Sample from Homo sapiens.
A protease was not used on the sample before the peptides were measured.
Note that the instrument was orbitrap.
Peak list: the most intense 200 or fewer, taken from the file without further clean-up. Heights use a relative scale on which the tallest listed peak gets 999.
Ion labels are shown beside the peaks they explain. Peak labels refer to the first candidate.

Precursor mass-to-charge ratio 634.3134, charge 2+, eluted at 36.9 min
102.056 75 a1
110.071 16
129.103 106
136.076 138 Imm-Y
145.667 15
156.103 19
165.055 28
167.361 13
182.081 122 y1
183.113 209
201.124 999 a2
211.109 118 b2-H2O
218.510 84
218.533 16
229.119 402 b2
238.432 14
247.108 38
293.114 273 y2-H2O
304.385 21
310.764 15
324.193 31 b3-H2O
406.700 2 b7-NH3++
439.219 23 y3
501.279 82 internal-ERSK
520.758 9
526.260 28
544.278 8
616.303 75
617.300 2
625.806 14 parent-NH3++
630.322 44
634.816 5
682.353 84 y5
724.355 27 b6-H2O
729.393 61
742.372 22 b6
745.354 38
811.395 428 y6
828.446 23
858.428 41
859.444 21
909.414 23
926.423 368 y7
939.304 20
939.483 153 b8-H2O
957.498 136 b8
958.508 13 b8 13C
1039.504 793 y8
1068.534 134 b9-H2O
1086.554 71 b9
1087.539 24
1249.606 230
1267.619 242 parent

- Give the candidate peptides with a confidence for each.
  EVLDERSKEY
Certainty: almost certain
Other possibilities: none

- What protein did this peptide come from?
  Small G protein signaling modulator 3 (SGSM3, Q96HU1), residues 535 to 544.

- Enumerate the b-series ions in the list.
  b2, b6, b8 and b9.

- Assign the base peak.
  Ion a2 is the peak at m/z 201.124: the first 2 residues (EV), charge 1+, minus CO.

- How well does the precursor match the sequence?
  Expected m/z 634.3119; deviation +2.4 ppm.